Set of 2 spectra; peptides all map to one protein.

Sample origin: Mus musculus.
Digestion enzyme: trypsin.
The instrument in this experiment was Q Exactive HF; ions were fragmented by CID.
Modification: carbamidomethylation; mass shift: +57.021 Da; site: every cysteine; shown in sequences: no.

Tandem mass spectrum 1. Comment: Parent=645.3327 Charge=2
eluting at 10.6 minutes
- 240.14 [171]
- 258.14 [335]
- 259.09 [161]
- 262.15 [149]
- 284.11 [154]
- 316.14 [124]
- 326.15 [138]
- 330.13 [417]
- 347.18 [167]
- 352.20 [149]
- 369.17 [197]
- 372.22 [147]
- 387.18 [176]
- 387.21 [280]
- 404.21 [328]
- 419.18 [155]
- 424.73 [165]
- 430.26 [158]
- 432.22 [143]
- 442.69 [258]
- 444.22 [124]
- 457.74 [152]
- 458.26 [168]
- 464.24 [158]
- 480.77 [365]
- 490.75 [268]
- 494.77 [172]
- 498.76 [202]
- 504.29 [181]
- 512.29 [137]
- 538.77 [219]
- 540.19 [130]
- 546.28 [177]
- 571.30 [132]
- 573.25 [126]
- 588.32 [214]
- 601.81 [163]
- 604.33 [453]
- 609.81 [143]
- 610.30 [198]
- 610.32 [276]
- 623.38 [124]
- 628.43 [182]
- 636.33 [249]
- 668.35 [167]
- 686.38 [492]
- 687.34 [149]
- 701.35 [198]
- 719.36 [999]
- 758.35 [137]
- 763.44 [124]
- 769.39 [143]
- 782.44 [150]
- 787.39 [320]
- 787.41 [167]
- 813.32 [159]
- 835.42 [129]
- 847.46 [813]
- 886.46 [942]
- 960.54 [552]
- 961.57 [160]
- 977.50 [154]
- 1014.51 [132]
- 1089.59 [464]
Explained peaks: [(404.21, "y3 +QEK"), (604.33, "y5 +TV"), (719.36, "y6 +D"), (847.46, "y7 +K"), (960.54, "y8 +L"), (480.77, "y8^2"), (1089.59, "y9 +E"), (609.81, "y10^2 +E"), (330.13, "b3 +AEE"), (571.30, "b5 +LK"), (787.39, "b7 +DT"), (886.46, "b8 +V"), (1014.51, "b9 +Q"), (258.14, "y2-18"), (387.18, "y3-17"), (701.35, "y6-18"), (498.76, "b9-18^2"), (636.33, "precursor-18^2"), (259.09, "internal EE"), (458.26, "internal LKDT")]
Proposed sequence: AEELKDTVQEK 99%

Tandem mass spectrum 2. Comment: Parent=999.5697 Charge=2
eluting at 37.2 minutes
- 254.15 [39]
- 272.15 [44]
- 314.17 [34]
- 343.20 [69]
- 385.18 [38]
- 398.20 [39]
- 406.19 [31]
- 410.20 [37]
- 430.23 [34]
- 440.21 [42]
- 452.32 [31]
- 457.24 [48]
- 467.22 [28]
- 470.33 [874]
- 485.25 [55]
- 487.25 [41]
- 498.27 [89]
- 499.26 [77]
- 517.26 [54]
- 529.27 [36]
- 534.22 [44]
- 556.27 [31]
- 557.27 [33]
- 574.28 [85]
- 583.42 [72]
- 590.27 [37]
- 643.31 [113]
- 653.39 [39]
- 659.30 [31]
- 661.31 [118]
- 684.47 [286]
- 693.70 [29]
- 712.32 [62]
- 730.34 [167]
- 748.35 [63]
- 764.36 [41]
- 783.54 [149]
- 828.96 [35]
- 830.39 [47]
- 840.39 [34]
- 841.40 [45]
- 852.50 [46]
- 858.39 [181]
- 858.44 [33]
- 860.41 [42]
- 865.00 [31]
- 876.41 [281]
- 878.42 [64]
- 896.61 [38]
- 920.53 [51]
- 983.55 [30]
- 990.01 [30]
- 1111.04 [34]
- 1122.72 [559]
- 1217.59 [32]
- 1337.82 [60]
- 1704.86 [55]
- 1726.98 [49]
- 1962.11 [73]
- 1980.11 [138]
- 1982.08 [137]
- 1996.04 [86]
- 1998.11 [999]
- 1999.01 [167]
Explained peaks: [(470.33, "y4"), (583.42, "y5 +I"), (684.47, "y6 +T"), (783.54, "y7 +V"), (896.61, "y8 +L"), (1122.72, "y10 +PE"), (1337.82, "y12 +SQ"), (1726.98, "y17"), (920.53, "y18^2 +L"), (343.20, "b4"), (430.23, "b5 +S"), (517.26, "b6 +S"), (574.28, "b7 +G"), (661.31, "b8 +S"), (748.35, "b9 +S"), (876.41, "b10 +Q"), (254.15, "b3-18"), (499.26, "b6-18"), (556.27, "b7-18"), (643.31, "b8-18"), (730.34, "b9-18"), (858.39, "b10-18"), (1998.11, "precursor"), (653.39, "internal PELVTI")]
Proposed sequence: ASLASSGSSQPELVTIPLIK 99%

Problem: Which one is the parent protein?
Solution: Membrane-associated guanylate kinase, WW and PDZ domain-containing protein 3 (Magi3, Q9EQJ9).

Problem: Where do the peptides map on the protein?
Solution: ASLASSGSSQPELVTIPLIK (567-586), AEELKDTVQEK (1162-1172).

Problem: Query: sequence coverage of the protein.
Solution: 31 of 1476 amino acid residues (2%).